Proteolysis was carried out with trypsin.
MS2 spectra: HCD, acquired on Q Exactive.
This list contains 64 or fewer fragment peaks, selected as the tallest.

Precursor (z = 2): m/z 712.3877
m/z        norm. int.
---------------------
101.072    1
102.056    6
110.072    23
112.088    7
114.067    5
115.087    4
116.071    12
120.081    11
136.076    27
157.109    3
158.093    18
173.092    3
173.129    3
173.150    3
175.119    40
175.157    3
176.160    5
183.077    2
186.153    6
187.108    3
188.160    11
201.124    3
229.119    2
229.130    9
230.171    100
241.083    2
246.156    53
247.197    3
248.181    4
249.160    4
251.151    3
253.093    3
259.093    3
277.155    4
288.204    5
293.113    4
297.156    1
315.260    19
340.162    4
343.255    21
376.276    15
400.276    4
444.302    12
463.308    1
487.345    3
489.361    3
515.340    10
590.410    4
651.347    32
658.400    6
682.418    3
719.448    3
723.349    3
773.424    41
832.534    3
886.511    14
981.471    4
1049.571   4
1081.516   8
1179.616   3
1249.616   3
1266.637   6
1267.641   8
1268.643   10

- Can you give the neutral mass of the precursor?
  Evaluating 2 × (m/z − 1.00728) gives 1422.761 Da.

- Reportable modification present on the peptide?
  Yes. Mods: a TMT 6/10/11-plex tag on the N-terminus and methylation on E4.

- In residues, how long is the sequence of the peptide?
  Residue count: 10.

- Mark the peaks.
  whole tag at 230.171; y2 at 246.156; b5 at 773.424; y1 at 175.119; y5 at 651.347; imm(Y) at 136.076; b1 at 343.255; a1 at 315.260; y1-NH3 at 158.093; b6 at 886.511; b2 at 444.302; b3 at 515.340; y2-NH3 at 229.130; y9 at 1081.516; imm(R-NH3) at 112.088; b4 at 658.400; imm(E) at 102.056; int. LY at 277.155; int. LY-CO at 249.160; int. YE at 293.113; b7 at 1049.571; y1-H2O at 157.109; int. DL-CO at 201.124; int. E(me)D at 259.093; int. TA at 173.092; a3 at 487.345; int. E(me)D-H2O at 241.083; int. DL at 229.119

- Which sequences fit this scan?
  (tmt)-LTAE(me)DLYEAR
Confidence: 0.90

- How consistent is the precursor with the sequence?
  Since the calculated m/z is 712.3852, the error works out to +3.6 ppm.

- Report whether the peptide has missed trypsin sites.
  It has none.

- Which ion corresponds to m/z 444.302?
  You are looking at b2 at m/z 444.302, which corresponds to the first 2 residues (LT), charge 1+.

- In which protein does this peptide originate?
  Plectin (Plec, Q9QXS1), residues 3791 to 3800.